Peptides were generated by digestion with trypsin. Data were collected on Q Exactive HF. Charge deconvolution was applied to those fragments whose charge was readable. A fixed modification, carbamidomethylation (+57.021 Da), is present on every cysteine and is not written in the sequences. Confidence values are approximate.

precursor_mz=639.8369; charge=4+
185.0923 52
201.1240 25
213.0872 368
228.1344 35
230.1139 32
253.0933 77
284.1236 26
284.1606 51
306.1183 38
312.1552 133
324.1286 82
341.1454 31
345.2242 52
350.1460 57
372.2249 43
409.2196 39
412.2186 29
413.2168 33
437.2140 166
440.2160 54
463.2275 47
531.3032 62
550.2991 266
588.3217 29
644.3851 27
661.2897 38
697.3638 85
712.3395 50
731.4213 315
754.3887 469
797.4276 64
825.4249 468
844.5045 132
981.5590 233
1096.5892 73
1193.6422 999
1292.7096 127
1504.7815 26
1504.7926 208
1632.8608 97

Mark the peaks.
345.2242 is y3 +GLR; 531.3032 is y4 +W; 644.3851 is y5 +L; 731.4213 is y6 +S; 844.5045 is y7 +I; 981.5590 is y8 +H; 1096.5892 is y9 +D; 1193.6422 is y10 +P; 1292.7096 is y11 +V; 1504.7926 is y13 +PD; 1632.8608 is y15 +GA; 253.0933 is b2 +HD; 324.1286 is b3 +A; 437.2140 is b4 +I; 550.2991 is b5 +L; 697.3638 is b6 +F; 754.3887 is b7 +G; 825.4249 is b8 +A; 413.2168 is b8++; 588.3217 is y10-H2O++; 306.1183 is b3-H2O; 409.2196 is a4; 797.4276 is a8; 185.0923 is internal PD-CO; 201.1240 is internal IS; 213.0872 is internal PD; 228.1344 is internal GAV; 284.1236 is internal APD; 312.1552 is internal PDV; 341.1454 is internal GAPD; 350.1460 is internal PDH; 463.2275 is internal PDHI; 661.2897 is internal PDVPDH

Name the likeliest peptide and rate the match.
HDAILFGAVGAPDVPDHISLWGLR (prob. 99%)

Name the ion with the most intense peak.
Identity of m/z 1193.6422: y10 - the last 10 residues (PDHISLWGLR), charge 1+.

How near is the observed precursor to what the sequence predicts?
Using the theoretical m/z of 639.8394, one obtains an error of -3.9 ppm.